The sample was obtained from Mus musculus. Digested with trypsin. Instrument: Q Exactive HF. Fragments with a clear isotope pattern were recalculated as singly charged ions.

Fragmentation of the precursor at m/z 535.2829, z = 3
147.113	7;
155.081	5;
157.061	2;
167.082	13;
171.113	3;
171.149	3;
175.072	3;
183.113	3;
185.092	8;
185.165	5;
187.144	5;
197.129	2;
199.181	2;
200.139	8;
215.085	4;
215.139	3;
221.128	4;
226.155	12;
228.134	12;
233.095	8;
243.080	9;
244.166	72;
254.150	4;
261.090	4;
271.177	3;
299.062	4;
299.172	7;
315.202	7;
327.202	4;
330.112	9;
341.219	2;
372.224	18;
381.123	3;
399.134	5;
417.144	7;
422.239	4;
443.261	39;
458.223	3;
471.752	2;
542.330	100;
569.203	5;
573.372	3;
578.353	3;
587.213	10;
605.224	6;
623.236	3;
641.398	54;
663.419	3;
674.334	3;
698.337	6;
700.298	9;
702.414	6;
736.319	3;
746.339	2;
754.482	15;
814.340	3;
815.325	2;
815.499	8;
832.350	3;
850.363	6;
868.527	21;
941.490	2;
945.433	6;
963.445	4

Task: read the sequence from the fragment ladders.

The precursor's neutral mass is 1602.827 Da, given m/z 535.2829 and charge 3+.

In the y series, reading runs from the C-terminus and begins at water plus a proton (19.018):
y1 147.113: +128.095 = K
y2 244.166: +97.053 = P
y3 315.202: +71.036 = A
y4 372.224: +57.022 = G
y5 443.261: +71.037 = A
y6 542.330: +99.069 = V
y7 641.398: +99.068 = V
y8 754.482: +113.084 = L/I
y9 868.527: +114.045 = N
Delta (MH+ - last y): 735.31 = a gap (residues unknown)

For the b series, read from the N-terminus and start from a proton (1.007):
b2 261.090: +260.083 = a mass that would fit E + M
b ion 623.236: +362.146 = a gap (residues unknown)
b ion 736.319: +113.083 = L/I
b ion 850.363: +114.044 = N
b ion 963.445: +113.082 = L/I

Result: <gap 260.083><gap 362.146>LNLVVAGAPK, incomplete where a mass is shown. Each L may be isoleucine.

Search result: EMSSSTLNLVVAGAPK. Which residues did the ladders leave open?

- EM: calculated 260.083, observed 260.083
- SSST: calculated 362.144, observed 362.146
Calculated mass 1602.829 Da; observed 1602.827 Da.

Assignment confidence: 0.99
Matched peaks: 542.330 y6 | 244.166 y2 | 641.398 y7 | 443.261 y5 | 868.527 y9 | 372.224 y4 | 754.482 y8 | 228.134 int(LN) | 226.155 y2-H2O | 243.080 b2-H2O | 330.112 b3-H2O | 233.095 a2 | 200.139 int(LN-CO) | 299.172 int(VAGA) | 147.113 y1 | 315.202 y3 | 417.144 b4-H2O | 605.224 b6-H2O | 850.363 b8 | 945.433 b9-H2O | 187.144 int(TL-CO) | 963.445 b9 | 261.090 b2 | 327.202 int(NLV) | 171.113 int(VA) | 832.350 b8-H2O | 215.139 int(TL) | 175.072 int(SS) | 736.319 b7 | 623.236 b6 | 197.129 int(TL-H2O) | 157.061 int(SS-H2O) | 341.219 int(LNL)